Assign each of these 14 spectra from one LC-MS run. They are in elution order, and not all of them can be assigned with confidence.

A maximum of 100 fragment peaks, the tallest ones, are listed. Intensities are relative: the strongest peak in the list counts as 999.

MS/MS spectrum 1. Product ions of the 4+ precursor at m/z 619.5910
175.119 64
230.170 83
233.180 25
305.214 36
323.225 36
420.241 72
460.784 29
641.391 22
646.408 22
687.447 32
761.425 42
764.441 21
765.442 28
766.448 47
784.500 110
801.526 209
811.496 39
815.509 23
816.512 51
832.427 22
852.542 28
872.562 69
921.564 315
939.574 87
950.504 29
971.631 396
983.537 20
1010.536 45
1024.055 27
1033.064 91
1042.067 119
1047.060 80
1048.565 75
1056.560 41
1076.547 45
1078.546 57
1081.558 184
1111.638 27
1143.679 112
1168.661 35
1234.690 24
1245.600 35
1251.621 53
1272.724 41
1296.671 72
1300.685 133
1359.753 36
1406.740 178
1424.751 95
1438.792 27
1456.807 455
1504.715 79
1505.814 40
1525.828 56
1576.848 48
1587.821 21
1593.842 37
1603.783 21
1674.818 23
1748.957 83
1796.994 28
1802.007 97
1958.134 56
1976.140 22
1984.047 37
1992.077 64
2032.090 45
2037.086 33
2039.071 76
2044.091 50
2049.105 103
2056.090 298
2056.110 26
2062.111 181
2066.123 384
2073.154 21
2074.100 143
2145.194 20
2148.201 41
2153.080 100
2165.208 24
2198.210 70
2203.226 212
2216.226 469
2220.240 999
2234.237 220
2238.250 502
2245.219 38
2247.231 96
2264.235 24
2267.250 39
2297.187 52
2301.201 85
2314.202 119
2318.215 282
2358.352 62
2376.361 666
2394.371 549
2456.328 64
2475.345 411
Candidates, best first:
  [+304.2071]-DK[+304.2071]S[+79.9663]PSEGDVAPPK[+304.2071]R [95%]
Measured neutral mass: 2474.335 Da
Fragment annotation: 175.119 y1, 305.214 intact tag, 420.241 b1, 687.447 y3-NH3, 784.500 y4-NH3, 801.526 y4, 852.542 b2, 872.562 y5, 921.564 b3-H3PO4, 971.631 y6, 1143.679 y8, 1234.690 b6-H3PO4, 1272.724 y9, 1359.753 y10, 1406.740 b8-H3PO4, 1438.792 y11-H2O, 1456.807 y11, 1504.715 b8, 1505.814 b9-H3PO4, 1525.828 y12-H3PO4, 1576.848 b10-H3PO4, 1603.783 b9, 1674.818 b10, 1958.134 y13-H3PO4, 2039.071 y13-NH3, 2056.110 y13, 2475.345 precursor

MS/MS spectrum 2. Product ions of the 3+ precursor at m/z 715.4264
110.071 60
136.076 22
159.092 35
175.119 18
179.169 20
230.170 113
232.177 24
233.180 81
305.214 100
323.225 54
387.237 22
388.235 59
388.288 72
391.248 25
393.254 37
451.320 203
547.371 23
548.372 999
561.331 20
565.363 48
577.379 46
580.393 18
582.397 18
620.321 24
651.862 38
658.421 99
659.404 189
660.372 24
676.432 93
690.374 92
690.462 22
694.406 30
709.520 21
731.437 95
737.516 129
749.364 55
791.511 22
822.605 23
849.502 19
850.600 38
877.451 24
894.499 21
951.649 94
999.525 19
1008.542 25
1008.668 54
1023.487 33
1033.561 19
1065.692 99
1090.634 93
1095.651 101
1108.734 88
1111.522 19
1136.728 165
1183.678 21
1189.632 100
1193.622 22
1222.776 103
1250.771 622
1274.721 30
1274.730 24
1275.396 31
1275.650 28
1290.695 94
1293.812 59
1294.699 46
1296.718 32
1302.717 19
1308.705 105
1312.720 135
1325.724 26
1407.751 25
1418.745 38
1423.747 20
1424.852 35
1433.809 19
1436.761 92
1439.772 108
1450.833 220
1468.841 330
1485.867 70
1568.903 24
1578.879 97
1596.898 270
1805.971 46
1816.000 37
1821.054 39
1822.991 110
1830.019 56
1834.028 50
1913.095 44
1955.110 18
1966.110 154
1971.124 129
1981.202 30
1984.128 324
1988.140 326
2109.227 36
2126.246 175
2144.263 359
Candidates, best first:
  [+304.2071]-K[+304.2071]LTGGANW[+31.9898]QPK[+304.2071] [90%]
Measured neutral mass: 2143.257 Da
Fragment annotation: 159.092 W immonium, 305.214 intact tag, 451.320 y1, 548.372 y2, 658.421 y3-H2O, 659.404 y3-NH3, 676.432 y3, 709.520 a1, 737.516 b1, 822.605 a2, 850.600 b2, 894.499 y4, 951.649 b3, 1008.542 y5, 1008.668 b4, 1065.692 b5, 1108.734 a6, 1136.728 b6, 1193.622 y8, 1222.776 a7, 1250.771 b7, 1407.751 y10, 1450.833 b8-H2O, 1468.841 b8, 1568.903 a9, 1578.879 b9-H2O, 1596.898 b9, 2144.263 precursor

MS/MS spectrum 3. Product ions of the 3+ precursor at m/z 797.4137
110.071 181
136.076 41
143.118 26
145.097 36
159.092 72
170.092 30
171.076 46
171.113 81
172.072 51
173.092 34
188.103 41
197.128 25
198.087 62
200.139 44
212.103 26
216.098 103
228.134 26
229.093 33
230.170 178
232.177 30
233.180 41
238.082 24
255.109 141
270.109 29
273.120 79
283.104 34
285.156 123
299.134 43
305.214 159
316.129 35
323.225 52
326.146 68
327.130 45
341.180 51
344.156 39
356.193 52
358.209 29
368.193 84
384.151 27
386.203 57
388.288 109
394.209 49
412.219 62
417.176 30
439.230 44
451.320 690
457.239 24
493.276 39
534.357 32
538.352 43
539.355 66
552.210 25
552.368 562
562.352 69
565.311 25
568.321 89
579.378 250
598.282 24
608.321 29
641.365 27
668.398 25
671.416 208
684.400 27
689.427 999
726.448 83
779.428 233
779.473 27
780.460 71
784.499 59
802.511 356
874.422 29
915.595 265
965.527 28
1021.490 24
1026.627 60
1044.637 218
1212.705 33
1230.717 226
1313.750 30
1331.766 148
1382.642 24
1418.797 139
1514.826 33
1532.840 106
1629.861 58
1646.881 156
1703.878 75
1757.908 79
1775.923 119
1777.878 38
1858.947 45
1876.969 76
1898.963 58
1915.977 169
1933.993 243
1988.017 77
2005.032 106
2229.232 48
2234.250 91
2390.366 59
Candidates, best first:
  LGNTAGTENNSTWELIHTK[+304.2071] [99%]
Measured neutral mass: 2389.219 Da
Fragment annotation: 110.071 H immonium, 143.118 a2, 145.097 internal TA-CO, 159.092 W immonium, 171.113 b2, 172.072 internal GN, 173.092 internal TA, 188.103 internal NT-CO, 198.087 internal NT-H2O, 216.098 internal NT, 229.093 internal NN, 255.109 internal GNT-H2O, 273.120 internal GNT, 285.156 b3, 305.214 intact tag, 316.129 internal WE, 344.156 internal GNTA, 358.209 a4, 368.193 b4-H2O, 386.203 b4, 417.176 internal TWE, 439.230 b5-H2O, 451.320 y1, 457.239 b5, 493.276 internal ELIH, 534.357 y2-H2O, 552.368 y2, 598.282 b7-NH3, 671.416 y3-H2O, 689.427 y3, 784.499 y4-H2O, 802.511 y4, 915.595 y5, 1026.627 y6-H2O, 1044.637 y6, 1212.705 y7-H2O, 1230.717 y7, 1313.750 y8-H2O, 1331.766 y8, 1418.797 y9, 1514.826 y10-H2O, 1532.840 y10, 1629.861 y11-NH3, 1646.881 y11, 1757.908 y12-H2O, 1775.923 y12, 1858.947 y13-H2O, 1876.969 y13, 1915.977 y14-H2O, 1933.993 y14, 1988.017 y15-NH3, 2005.032 y15

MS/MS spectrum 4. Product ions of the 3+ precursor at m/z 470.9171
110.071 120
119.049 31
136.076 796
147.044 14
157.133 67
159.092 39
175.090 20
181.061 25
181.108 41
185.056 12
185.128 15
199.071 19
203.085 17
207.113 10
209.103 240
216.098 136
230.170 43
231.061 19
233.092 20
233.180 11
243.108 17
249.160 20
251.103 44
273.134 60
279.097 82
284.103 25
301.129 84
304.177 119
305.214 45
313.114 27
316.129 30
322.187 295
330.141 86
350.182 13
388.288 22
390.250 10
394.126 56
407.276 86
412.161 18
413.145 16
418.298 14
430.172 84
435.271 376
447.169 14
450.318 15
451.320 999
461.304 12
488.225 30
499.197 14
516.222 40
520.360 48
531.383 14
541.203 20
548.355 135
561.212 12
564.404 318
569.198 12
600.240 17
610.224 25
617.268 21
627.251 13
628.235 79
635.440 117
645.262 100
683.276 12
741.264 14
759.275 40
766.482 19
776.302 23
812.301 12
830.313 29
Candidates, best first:
  SQNWEMAIK[+304.2071] [99%]
Measured neutral mass: 1409.729 Da
Fragment annotation: 159.092 W immonium, 199.071 b2-NH3, 216.098 b2, 305.214 intact tag, 313.114 b3-NH3, 330.141 b3, 412.161 internal NWE-H2O, 430.172 internal NWE, 447.169 internal WEM, 451.320 y1, 488.225 a4, 499.197 b4-NH3, 516.222 b4, 561.212 internal NWEM, 564.404 y2, 617.268 a5, 627.251 b5-H2O, 628.235 b5-NH3, 635.440 y3, 645.262 b5, 759.275 b6-NH3, 766.482 y4, 776.302 b6, 830.313 b7-NH3

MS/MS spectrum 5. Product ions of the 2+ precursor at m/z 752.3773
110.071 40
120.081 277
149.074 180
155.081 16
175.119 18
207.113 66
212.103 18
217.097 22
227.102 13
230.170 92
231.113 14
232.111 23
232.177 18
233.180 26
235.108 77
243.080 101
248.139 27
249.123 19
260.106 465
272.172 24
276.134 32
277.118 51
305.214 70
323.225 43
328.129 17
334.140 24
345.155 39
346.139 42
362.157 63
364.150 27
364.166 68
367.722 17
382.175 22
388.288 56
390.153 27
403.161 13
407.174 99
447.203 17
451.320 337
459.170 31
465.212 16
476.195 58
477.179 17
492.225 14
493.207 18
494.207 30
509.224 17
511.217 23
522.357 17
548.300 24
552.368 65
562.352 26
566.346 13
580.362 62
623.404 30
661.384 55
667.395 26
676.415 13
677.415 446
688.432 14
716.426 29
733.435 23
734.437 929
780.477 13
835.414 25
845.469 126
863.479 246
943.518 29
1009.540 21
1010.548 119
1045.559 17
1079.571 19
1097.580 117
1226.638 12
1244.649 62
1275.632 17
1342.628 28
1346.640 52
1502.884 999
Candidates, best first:
  MQFSFEGPEK[+304.2071] [99%]
Measured neutral mass: 1502.740 Da
Fragment annotation: 120.081 F immonium, 155.081 internal GP, 207.113 internal FS-CO, 217.097 internal FS-H2O, 227.102 internal PE, 232.111 a2, 235.108 internal FS, 243.080 b2-NH3, 248.139 internal QF-CO, 249.123 internal FE-CO, 260.106 b2, 276.134 internal QF, 277.118 internal FE, 305.214 intact tag, 334.140 internal FEG, 346.139 internal SFE-H2O, 364.150 internal SFE, 364.166 internal FSF-H2O, 382.175 internal FSF, 407.174 b3, 451.320 y1, 476.195 b4-H2O, 477.179 b4-NH3, 494.207 b4, 511.217 internal FSFE, 562.352 y2-H2O, 580.362 y2, 677.415 y3, 716.426 y4-H2O, 734.437 y4, 845.469 y5-H2O, 863.479 y5, 1010.548 y6, 1079.571 y7-H2O, 1097.580 y7, 1226.638 y8-H2O, 1244.649 y8

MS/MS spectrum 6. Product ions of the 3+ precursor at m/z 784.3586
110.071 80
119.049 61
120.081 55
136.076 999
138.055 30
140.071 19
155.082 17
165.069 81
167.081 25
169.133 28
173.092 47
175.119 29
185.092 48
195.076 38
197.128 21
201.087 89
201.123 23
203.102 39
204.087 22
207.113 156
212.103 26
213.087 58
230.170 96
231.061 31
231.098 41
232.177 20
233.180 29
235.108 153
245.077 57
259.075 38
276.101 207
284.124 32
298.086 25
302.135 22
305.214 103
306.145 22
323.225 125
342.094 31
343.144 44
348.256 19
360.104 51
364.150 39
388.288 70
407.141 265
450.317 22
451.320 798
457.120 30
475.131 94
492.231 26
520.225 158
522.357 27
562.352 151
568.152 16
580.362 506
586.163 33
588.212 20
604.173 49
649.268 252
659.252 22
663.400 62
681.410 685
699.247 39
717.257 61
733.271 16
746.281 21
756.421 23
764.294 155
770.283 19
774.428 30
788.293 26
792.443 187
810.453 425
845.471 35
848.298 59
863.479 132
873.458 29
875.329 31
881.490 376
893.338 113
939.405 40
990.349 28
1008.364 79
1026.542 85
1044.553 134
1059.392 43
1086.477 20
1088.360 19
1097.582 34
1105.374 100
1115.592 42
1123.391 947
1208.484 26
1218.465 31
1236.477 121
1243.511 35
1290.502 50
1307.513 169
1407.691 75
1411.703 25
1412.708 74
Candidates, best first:
  M[+15.9949]QMLEDEDDLAYAETEK[+304.2071] [99%]
Measured neutral mass: 2350.054 Da
Fragment annotation: 136.076 Y immonium, 173.092 internal AE-CO, 201.087 internal AE, 203.102 internal ET-CO, 207.113 internal AY-CO, 212.103 b2-CH4SO, 213.087 internal ET-H2O, 231.061 internal DD, 231.098 internal ET, 235.108 internal AY, 245.077 internal ED, 259.075 b2-NH3, 276.101 b2, 284.124 internal AET-H2O, 302.135 internal AET, 305.214 intact tag, 306.145 internal AYA, 342.094 internal DED-H2O, 343.144 b3-CH4SO, 360.104 internal DED, 364.150 internal YAE, 407.141 b3, 451.320 y1, 475.131 internal DEDD, 492.231 a4, 520.225 b4, 562.352 y2-H2O, 580.362 y2, 649.268 b5, 663.400 y3-H2O, 681.410 y3, 746.281 b6-H2O, 764.294 b6, 792.443 y4-H2O, 810.453 y4, 863.479 y5-H2O, 875.329 b7-H2O, 881.490 y5, 893.338 b7, 990.349 b8-H2O, 1008.364 b8, 1026.542 y6-H2O, 1044.553 y6, 1059.392 b9-CH4SO, 1097.582 y7-H2O, 1105.374 b9-H2O, 1115.592 y7, 1123.391 b9, 1208.484 a10, 1218.465 b10-H2O, 1236.477 b10, 1243.511 b11-CH4SO, 1307.513 b11

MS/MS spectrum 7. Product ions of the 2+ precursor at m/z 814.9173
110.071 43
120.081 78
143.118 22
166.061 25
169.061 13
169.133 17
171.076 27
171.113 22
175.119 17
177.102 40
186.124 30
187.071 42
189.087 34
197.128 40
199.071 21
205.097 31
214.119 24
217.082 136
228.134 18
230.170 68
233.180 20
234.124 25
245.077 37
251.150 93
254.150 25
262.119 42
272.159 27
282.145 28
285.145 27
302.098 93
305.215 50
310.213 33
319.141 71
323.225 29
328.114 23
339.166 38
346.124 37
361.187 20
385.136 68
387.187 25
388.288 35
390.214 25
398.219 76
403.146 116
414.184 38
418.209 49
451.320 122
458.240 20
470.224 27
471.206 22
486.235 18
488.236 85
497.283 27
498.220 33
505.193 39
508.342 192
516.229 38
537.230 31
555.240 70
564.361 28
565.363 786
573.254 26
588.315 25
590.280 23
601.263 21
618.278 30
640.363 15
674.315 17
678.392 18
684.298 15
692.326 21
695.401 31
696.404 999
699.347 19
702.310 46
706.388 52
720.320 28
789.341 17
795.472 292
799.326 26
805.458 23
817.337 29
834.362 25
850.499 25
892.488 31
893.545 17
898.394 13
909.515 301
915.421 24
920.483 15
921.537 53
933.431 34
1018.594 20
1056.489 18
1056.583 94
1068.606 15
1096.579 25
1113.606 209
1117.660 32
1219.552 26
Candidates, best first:
  TDEGLGFNVMGGK[+304.2071] [99%]
Measured neutral mass: 1627.820 Da
Fragment annotation: 120.081 F immonium, 143.118 internal GL-CO, 169.061 internal EG-H2O, 171.113 internal GL, 177.102 internal GF-CO, 186.124 internal NV-CO, 187.071 internal EG, 189.087 a2, 199.071 b2-H2O, 205.097 internal GF, 214.119 internal NV, 217.082 b2, 228.134 internal GLG, 234.124 internal FN-CO, 245.077 internal DE, 262.119 internal FN, 302.098 internal DEG, 305.215 intact tag, 319.141 internal GFN, 328.114 b3-H2O, 346.124 b3, 361.187 internal FNV, 385.136 b4-H2O, 403.146 b4, 418.209 internal GFNV, 451.320 y1, 488.236 a5, 498.220 b5-H2O, 508.342 y2, 516.229 b5, 555.240 b6-H2O, 565.363 y3, 573.254 b6, 678.392 y4-H2O, 692.326 a7, 696.404 y4, 702.310 b7-H2O, 720.320 b7, 795.472 y5, 817.337 b8-NH3, 834.362 b8, 892.488 y6-NH3, 909.515 y6, 915.421 b9-H2O, 933.431 b9, 1056.583 y7, 1096.579 y8-NH3, 1113.606 y8

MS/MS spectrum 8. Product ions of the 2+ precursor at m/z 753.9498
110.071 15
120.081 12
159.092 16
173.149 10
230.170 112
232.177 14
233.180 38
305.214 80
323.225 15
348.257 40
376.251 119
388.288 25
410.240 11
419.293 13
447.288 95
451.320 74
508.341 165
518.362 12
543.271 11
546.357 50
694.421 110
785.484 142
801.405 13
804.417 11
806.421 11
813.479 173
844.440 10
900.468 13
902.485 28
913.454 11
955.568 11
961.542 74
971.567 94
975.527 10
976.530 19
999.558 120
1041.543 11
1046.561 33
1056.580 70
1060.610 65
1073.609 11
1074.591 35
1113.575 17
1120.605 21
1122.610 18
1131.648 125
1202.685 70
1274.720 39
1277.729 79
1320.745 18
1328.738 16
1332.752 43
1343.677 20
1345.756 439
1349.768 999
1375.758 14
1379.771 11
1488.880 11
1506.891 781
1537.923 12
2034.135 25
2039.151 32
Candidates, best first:
  [+304.2071]-AAVN[-17.0265]GLWGK[+304.2071] [70%]
  anything else [30%]
Measured neutral mass: 1505.885 Da
Fragment annotation: 159.092 W immonium, 305.214 intact tag, 348.257 a1, 376.251 b1, 419.293 a2, 447.288 b2, 451.320 y1, 508.341 y2, 518.362 a3, 546.357 b3, 694.421 y3, 785.484 a6, 813.479 b6, 961.542 y6, 971.567 a7, 999.558 b7, 1056.580 b8, 1060.610 y7, 1131.648 y8, 1506.891 precursor

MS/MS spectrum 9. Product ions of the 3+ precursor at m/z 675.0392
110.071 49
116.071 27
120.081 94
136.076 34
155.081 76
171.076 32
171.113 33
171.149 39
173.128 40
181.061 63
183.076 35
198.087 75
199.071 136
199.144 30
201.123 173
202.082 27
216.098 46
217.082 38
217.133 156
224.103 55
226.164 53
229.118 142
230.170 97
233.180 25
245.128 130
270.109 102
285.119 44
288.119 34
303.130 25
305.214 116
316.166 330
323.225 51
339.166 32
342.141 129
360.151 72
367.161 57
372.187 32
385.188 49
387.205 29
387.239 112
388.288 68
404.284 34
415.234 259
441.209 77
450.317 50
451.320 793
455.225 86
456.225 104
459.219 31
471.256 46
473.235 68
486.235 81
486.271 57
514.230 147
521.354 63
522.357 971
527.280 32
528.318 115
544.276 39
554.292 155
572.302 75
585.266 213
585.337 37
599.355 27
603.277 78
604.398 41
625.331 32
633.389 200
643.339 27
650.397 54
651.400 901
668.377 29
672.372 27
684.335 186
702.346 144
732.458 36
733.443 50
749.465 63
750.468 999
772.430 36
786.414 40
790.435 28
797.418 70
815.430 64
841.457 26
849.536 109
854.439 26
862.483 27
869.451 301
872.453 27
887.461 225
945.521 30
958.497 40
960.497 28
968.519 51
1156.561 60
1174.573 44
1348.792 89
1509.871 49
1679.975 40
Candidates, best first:
  ESAPFAVIGSNTVVEAK[+304.2071] [99%]
Measured neutral mass: 2022.096 Da
Fragment annotation: 120.081 F immonium, 171.113 internal AV, 171.149 internal VV-CO, 173.128 internal TV-CO, 198.087 internal NT-H2O, 199.071 b2-H2O, 199.144 internal VV, 201.123 internal TV, 202.082 internal SN, 216.098 internal NT, 217.082 b2, 217.133 internal PF-CO, 226.164 y1(2+), 229.118 internal VE, 245.128 internal PF, 270.109 b3-H2O, 285.119 internal SNT-H2O, 288.119 b3, 303.130 internal SNT, 305.214 intact tag, 316.166 internal APF, 360.151 internal GSNT, 367.161 b4-H2O, 372.187 internal IGSN, 387.205 internal APFA, 415.234 internal PFAV, 451.320 y1, 514.230 b5-H2O, 522.357 y2, 528.318 internal PFAVI, 585.266 b6-H2O, 585.337 internal PFAVIG, 603.277 b6, 633.389 y3-H2O, 651.400 y3, 684.335 b7-H2O, 702.346 b7, 732.458 y4-H2O, 733.443 y4-NH3, 750.468 y4, 797.418 b8-H2O, 815.430 b8, 849.536 y5, 854.439 b9-H2O, 872.453 b9, 1156.561 b12-H2O, 1174.573 b12

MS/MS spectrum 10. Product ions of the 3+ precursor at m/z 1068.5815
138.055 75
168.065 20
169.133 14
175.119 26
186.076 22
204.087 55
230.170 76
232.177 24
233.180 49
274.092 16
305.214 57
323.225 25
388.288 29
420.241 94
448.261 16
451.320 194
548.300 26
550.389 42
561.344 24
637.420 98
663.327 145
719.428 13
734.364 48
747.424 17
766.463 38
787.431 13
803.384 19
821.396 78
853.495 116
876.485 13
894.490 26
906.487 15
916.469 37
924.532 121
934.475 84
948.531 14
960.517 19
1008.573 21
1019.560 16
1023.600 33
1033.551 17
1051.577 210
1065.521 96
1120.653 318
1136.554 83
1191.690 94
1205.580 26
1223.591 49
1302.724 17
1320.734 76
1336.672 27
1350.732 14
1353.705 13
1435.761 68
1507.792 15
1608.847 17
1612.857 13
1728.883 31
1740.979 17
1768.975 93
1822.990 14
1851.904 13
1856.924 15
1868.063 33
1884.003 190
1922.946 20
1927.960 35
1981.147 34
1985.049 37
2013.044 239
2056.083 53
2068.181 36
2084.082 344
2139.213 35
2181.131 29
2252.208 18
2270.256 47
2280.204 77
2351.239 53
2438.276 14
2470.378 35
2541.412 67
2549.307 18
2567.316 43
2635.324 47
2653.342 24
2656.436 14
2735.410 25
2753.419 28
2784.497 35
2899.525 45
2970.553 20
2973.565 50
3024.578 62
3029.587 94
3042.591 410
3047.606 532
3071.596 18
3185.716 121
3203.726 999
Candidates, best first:
  [+304.2071]-DQN[+0.9840]ASIMASLK[+304.2071]NEAPVASESVK[+304.2071] via the M+1 peak [90%]
Measured neutral mass: 3202.723 Da (M+1 peak)
Fragment annotation: 305.214 intact tag, 420.241 b1, 451.320 y1, 548.300 b2, 550.389 y2, 637.420 y3, 663.327 b3, 734.364 b4, 766.463 y4, 803.384 b5-H2O, 821.396 b5, 853.495 y5, 876.485 b11-NH3(2+), 906.487 a6, 916.469 b6-H2O, 924.532 y6, 934.475 b6, 1023.600 y7, 1065.521 b7, 1120.653 y8, 1136.554 b8, 1191.690 y9, 1205.580 b9-H2O, 1223.591 b9, 1302.724 y10-H2O, 1320.734 y10, 1336.672 b10, 1740.979 a11, 1768.975 b11, 2549.307 b19-NH3, 2653.342 b20, 2735.410 b21-NH3

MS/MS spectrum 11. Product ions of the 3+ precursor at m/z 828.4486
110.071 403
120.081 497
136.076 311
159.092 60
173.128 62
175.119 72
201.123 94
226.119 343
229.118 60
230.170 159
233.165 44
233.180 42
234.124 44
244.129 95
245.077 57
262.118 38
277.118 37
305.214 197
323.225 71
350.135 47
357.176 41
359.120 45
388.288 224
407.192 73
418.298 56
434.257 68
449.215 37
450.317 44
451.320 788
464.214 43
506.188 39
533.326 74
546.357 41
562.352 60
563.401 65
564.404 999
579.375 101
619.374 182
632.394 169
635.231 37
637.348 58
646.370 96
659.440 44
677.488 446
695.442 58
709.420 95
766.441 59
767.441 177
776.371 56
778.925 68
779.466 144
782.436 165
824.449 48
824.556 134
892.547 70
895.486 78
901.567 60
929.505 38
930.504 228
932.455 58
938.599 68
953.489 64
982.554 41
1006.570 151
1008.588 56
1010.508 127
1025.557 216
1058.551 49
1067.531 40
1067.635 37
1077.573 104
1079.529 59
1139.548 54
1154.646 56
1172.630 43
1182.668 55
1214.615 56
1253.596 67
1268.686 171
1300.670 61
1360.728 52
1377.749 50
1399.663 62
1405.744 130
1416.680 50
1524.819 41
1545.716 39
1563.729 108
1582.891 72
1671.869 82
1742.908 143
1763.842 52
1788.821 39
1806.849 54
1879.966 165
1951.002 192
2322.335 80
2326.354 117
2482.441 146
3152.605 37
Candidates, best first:
  [+304.2071]-EVVFLDFNHFYGMQK[+304.2071] via the M+1 peak [90%]
Measured neutral mass: 2482.324 Da (M+1 peak)
Fragment annotation: 110.071 H immonium, 120.081 F immonium, 136.076 Y immonium, 305.214 intact tag, 434.257 b1, 451.320 y1, 533.326 b2, 562.352 y2-NH3, 579.375 y2, 632.394 b3, 767.441 y4, 779.466 b4, 892.547 b5, 930.504 y5, 1077.573 y6, 1154.646 b7, 1268.686 b8, 1377.749 a9, 1405.744 b9

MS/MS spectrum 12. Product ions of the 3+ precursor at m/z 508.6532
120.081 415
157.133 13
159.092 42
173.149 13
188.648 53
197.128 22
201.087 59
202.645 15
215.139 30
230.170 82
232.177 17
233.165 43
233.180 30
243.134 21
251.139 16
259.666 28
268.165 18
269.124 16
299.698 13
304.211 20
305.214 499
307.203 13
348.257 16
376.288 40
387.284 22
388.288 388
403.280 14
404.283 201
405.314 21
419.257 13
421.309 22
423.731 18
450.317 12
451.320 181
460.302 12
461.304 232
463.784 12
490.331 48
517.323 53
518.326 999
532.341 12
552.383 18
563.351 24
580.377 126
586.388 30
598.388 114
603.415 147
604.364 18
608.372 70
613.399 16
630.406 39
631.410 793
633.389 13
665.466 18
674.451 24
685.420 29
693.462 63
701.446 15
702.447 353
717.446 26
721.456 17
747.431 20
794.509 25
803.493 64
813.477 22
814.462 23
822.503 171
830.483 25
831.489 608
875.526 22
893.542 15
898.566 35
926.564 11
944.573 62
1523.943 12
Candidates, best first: unknown
Measured neutral mass: 1522.938 Da

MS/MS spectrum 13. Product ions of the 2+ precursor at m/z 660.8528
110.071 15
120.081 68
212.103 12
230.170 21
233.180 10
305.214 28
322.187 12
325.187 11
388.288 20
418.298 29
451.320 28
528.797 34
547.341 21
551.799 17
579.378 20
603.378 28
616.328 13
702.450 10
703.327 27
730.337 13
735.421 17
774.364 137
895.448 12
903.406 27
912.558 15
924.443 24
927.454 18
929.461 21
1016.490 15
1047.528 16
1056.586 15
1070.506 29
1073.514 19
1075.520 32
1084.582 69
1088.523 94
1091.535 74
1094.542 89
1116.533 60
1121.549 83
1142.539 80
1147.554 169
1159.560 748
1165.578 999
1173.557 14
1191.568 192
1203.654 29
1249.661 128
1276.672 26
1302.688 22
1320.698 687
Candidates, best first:
  [+304.2071]-LEATITEFA + a sodium ion in place of a proton (+21.982 Da) (site open) [40%]
  anything else [60%]
Measured neutral mass: 1319.691 Da
Fragment annotation: 120.081 F immonium, 305.214 intact tag, 418.298 b1, 547.341 b2, 703.327 y6, 774.364 y7, 903.406 y8, 1056.586 a7, 1084.582 b7, 1320.698 precursor

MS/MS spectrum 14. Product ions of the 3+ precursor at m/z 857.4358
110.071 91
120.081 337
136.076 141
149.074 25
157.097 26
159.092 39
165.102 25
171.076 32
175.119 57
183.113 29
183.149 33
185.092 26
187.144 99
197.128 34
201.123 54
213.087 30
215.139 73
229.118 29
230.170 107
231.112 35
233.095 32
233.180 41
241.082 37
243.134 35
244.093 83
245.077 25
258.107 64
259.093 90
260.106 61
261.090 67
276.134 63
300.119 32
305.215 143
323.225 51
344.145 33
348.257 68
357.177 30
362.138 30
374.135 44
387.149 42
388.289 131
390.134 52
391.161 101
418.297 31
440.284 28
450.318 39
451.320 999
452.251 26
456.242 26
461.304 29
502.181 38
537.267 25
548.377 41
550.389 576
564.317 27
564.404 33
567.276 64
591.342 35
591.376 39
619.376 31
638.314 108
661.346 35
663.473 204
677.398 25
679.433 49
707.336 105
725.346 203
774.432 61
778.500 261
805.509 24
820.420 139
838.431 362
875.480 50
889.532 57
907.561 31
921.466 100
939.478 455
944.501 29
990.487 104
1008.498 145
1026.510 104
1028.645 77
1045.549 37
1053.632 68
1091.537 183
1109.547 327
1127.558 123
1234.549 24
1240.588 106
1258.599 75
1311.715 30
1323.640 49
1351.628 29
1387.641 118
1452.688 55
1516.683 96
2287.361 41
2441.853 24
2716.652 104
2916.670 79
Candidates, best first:
  [+304.2071]-M[+15.9949]DASLTSTMEEFQDLVK[+304.2071] via the M+1 peak [99%]
Measured neutral mass: 2569.286 Da (M+1 peak)
Fragment annotation: 120.081 F immonium, 183.113 internal SL-H2O, 187.144 internal LT-CO, 197.128 internal LT-H2O, 201.123 internal SL, 215.139 internal LT, 229.118 internal DL, 233.095 internal TM, 241.082 internal EE-H2O, 244.093 internal QD, 259.093 internal EE, 261.090 internal ME, 276.134 internal FQ, 305.215 intact tag, 357.177 internal QDL, 362.138 internal TME, 390.134 internal MEE, 391.161 internal FQD, 451.320 y1, 452.251 b1, 550.389 y2, 567.276 b2, 638.314 b3, 661.346 b4-CH4SO, 663.473 y3, 707.336 b4-H2O, 725.346 b4, 774.432 b5-CH4SO, 778.500 y4, 820.420 b5-H2O, 838.431 b5, 875.480 b6-CH4SO, 889.532 y5-NH3, 921.466 b6-H2O, 939.478 b6, 1008.498 b7-H2O, 1026.510 b7, 1053.632 y6, 1109.547 b8-H2O, 1127.558 b8, 1240.588 b9-H2O, 1258.599 b9, 1311.715 y8, 1323.640 b10-CH4SO, 1387.641 b10, 1452.688 b11-CH4SO, 1516.683 b11

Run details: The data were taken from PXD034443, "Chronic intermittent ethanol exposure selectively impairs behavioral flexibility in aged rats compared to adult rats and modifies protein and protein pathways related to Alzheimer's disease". organism=Rattus norvegicus. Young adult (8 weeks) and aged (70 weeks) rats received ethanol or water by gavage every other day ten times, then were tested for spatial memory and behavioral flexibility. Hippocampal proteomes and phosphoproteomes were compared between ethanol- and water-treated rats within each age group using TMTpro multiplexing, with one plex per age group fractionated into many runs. Sample conditions: material: hippocampus; time: young adult (8 weeks old at start); tmt mix: ethanol gavage and water gavage rats; fraction: 20. Protease for the digest: trypsin. What were the spectra measured on? Q Exactive HF.